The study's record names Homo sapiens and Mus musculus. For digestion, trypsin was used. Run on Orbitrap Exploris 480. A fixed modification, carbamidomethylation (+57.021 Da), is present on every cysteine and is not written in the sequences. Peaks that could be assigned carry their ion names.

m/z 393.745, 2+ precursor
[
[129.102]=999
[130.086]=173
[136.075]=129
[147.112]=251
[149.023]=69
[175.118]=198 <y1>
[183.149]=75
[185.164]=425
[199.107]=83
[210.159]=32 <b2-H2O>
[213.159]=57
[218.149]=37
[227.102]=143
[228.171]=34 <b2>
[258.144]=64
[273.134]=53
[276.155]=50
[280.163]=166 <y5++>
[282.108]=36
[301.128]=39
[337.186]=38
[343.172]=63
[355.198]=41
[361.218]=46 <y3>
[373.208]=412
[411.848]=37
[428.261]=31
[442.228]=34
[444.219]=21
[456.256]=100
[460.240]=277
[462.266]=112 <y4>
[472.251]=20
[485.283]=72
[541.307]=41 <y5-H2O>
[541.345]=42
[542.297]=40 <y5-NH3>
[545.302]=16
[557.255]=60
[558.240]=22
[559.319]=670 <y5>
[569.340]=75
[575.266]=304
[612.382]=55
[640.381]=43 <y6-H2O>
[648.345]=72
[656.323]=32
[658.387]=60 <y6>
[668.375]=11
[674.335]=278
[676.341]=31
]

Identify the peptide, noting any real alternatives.
KVPTVSR
ID confidence: high, 85%
Not ruled out: nothing close

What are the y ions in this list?
y1, y3, y4, y5 and y6.